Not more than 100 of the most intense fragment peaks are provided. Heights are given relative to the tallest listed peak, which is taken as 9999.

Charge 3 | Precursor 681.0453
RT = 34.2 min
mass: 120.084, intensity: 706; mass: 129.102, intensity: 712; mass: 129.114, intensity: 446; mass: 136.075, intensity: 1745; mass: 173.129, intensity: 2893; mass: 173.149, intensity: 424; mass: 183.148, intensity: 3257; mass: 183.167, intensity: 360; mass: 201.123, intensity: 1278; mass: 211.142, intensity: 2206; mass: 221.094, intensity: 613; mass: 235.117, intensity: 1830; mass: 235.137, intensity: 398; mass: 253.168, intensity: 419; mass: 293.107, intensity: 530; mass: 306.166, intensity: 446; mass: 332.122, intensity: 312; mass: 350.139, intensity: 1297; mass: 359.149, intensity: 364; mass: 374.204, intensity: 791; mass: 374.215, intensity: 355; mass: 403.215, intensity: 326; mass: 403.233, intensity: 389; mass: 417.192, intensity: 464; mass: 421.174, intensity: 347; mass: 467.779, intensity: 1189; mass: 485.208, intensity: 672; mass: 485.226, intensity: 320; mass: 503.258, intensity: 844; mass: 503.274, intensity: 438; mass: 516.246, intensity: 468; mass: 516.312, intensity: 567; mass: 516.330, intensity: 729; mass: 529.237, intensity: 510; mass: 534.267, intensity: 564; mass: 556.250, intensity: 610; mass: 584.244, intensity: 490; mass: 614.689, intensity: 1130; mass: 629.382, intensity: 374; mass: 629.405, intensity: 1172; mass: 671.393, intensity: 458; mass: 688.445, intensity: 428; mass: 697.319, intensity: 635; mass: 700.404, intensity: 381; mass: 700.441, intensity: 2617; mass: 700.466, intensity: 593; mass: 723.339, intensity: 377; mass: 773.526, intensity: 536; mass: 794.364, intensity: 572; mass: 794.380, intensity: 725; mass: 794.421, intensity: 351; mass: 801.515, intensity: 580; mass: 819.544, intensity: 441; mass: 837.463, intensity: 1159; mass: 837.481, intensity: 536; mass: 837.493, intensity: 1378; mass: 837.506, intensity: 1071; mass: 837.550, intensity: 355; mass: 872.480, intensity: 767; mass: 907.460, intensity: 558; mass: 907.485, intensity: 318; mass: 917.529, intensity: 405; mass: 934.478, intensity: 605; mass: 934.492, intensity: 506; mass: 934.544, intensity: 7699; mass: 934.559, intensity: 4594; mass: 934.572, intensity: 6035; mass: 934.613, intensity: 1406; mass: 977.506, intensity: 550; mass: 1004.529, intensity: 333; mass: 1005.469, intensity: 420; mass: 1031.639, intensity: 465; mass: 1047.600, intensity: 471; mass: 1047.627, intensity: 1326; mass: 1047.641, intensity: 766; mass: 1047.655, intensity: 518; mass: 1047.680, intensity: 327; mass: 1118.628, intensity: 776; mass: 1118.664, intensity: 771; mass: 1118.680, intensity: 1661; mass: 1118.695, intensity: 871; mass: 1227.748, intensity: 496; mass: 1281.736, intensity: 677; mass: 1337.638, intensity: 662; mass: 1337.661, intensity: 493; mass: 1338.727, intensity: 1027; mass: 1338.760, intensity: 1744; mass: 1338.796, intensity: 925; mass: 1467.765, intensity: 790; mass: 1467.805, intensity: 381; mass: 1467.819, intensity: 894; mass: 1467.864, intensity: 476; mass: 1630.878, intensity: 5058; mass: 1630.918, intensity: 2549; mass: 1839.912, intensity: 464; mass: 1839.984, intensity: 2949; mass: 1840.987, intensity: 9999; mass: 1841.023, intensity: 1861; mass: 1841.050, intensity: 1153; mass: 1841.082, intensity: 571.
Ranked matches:
  TVPIYEGYALPHAILRLD (very high, 99%)
PTMs: none
Molecular formula: C96H149N23O26
Theoretical neutral mass: 2040.1044 Da
Explained intensity: 42%
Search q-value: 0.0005
Measured neutral mass: 2040.114 Da
Marked peaks: 129.114: imm. R | 136.075: imm. Y | 173.129: a2+ | 201.123: b2+ | 332.122: int. YEG-H2O | 350.139: int. YEG | 374.204: int. PIY | 403.233: y3+ | 421.174: int. EGYA | 467.779: y8++ | 503.258: int. PIYE | 516.312: y4+ | 629.405: y5+ | 700.441: y6+ | 723.339: int. PIYEGY | 837.493: y7+ | 872.480: y15++ | 917.529: y8-NH3+ | 934.544: y8+ | 1047.627: y9+ | 1118.664: y10+ | 1281.736: y11+ | 1338.760: y12+ | 1467.805: y13+ | 1630.878: y14+ | 1840.987: y16+

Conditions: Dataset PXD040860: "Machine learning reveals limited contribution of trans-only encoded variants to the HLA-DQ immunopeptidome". Derived from Homo sapiens. HLA-DQ-bound peptides were purified with an HLA-DQ-specific antibody from 16 HLA-homozygous B lymphoblastoid cell lines covering 14 frequent HLA-DQ molecules. The data were used to train and evaluate a peptide presentation predictor and to test whether trans-only HLA-DQ alpha/beta variants contribute to the HLA-DQ immunopeptidome. Each cell line's eluate was fractionated by reversed-phase HPLC, and each fraction was run separately. Conditions of this sample: run type: fraction series; strain: IHW09090; material: HLA-homozygous B lymphoblastoid cells; medium: RPMI with 15% fetal bovine serum and sodium pyruvate; extract: HLA-DQ-bound peptides (SPVL3 antibody affinity eluate); fraction: RP-HPLC fraction 25. A protease was not used on the sample before the peptides were measured. The mass spectrometer used for acquisition was TripleTOF 5600.